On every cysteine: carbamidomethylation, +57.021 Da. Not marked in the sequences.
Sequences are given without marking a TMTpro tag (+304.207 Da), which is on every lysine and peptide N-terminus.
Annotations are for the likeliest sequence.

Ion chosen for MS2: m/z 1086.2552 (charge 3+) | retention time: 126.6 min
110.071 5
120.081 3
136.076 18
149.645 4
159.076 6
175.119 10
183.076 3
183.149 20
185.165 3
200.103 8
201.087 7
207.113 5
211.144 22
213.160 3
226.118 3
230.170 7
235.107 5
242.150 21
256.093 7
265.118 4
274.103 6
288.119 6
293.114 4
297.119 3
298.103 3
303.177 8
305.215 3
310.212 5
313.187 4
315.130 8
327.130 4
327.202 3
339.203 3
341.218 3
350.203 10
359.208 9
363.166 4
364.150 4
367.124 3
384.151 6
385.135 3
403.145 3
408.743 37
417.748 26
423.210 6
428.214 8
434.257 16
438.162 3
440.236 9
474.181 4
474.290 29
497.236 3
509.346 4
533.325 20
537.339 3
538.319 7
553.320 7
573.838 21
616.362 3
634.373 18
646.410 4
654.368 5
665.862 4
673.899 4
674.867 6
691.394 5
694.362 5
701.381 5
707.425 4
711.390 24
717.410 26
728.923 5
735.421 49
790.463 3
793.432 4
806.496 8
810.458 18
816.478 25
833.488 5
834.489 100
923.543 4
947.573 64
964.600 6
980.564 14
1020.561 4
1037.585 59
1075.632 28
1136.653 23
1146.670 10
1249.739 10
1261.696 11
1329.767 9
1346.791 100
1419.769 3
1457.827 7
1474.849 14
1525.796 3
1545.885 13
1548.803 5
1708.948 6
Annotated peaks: y1 +R 175.12 | y2 +Q 303.18 | y3 +H 440.24 | y4 +L 553.32 | y5 +T 654.37 | y6 +G 711.39 | y7 +V 810.46 | y8 +I 923.54 | y9 +G 980.56 | y10 +G 1037.59 | y11 +V 1136.65 | y12 +L 1249.74 | y13 +P 1346.79 | y13^2 673.90 | y14 +Q 1474.85 | y15 +A 1545.89 | y16 +Y 1708.95 | b1 +E 434.26 | b2 +V 533.33 | b3 +T 634.37 | b4 +T 735.42 | b5 +V 834.49 | b6 +L 947.57 | b7 +Q 1075.63 | b8 +A 1146.67 | b9 +D 1261.70 | b11 +SA 1419.77 | b12 +E 1548.80 | y3-17 423.21 | y6-17 694.36 | y7-17 793.43 | y10-17 1020.56 | y13-17 1329.77 | y14-17 1457.83 | y14-18^2 728.92 | b3-18 616.36 | b4-18 717.41 | b5-18 816.48 | a4 707.43 | a5 806.50 | int(SA) 159.08 | int(AE-18) 183.08 | int(PL-28) 183.15 | int(VL-28) 185.17 | int(QA) 200.10 | int(AE) 201.09 | int(YA-28) 207.11 | int(PL) 211.14 | int(VL) 213.16 | int(QP) 226.12 | int(YA) 235.11 | int(LQ) 242.15 | int(ADS-18) 256.09 | int(EY-28) 265.12 | int(ADS) 274.10 | int(SAE) 288.12 | int(EY) 293.11 | int(PLV) 310.21 | int(LQA) 313.19 | int(QAD) 315.13 | int(LVGG) 327.20 | int(QPL) 339.20 | int(VLQ) 341.22 | int(YAQ) 363.17 | int(AEY) 364.15 | int(DSAE) 403.15 | int(LQAD) 428.21 | int(PLVGGI) 537.34 | immonium H 110.07 | immonium Y 136.08 | whole tag 305.22
Rank 1: EVTTVLQADSAEYAQPLVGGIVGTLHQR - secure
Mods: only the fixed ones
Molecular formula: C137[13C]7H235N37[15N]2O46
Calculated monoisotopic mass: 3255.7424 Da
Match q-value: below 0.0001
Protein's organism: Homo sapiens
Measured neutral mass: 3255.744 Da

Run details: The origin of the sample is Homo sapiens. The sample was digested using trypsin. MS instrument: Orbitrap Exploris 480 | fragmentation: HCD.